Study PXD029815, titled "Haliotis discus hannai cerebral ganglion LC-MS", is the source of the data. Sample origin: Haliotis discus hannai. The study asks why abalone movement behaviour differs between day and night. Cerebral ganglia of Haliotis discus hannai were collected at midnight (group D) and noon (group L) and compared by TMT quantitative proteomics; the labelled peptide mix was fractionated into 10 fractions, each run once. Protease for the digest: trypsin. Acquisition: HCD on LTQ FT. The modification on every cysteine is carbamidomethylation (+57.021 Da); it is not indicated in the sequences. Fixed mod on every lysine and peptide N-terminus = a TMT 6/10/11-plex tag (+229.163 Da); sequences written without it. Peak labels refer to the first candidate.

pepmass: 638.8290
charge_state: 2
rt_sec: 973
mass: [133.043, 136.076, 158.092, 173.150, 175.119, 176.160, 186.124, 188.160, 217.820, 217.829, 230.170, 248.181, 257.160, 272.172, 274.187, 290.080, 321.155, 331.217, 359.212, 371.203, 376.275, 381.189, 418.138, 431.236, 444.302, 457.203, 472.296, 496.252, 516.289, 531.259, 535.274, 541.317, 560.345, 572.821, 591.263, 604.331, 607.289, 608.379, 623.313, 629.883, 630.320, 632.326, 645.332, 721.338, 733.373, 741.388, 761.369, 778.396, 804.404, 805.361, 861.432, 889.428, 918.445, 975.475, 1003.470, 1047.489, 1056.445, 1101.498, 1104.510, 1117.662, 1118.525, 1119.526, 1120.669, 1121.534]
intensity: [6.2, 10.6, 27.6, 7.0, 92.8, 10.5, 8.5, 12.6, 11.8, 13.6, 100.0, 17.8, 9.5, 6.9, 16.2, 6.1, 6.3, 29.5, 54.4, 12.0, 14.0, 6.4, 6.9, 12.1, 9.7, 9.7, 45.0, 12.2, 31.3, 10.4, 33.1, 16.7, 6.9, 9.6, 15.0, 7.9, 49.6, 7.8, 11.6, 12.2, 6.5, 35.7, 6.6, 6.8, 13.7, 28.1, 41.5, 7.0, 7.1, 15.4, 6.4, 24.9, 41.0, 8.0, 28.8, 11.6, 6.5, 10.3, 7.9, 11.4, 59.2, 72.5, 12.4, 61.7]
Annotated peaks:
133.04  C(cam) immonium
158.09  y1-NH3
175.12  y1
230.17  whole tag
257.16  y2-NH3
274.19  y2
290.08  int CE
331.22  a1
359.21  b1
371.20  y3-NH3
418.14  int CEQ
444.30  a2
472.30  b2
516.29  y4
604.33  a3
630.32  precursor-NH3 2+
632.33  b3
645.33  y5
733.37  a4
761.37  b4
805.36  y6
861.43  a5
889.43  b5
918.45  y7
975.48  a6
1003.47  b6
Peptide call: ELCEQNVR (99%)
PTMs: only the fixed ones; Monoisotopic mass: 1275.6444 Da; Backbone bonds with an ion: 7 of 7; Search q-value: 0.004; Protein match: Hemocyanin type 1 (A0A7R6RYX0); Specificity: one end was not made by the enzyme; Order taken from the database: none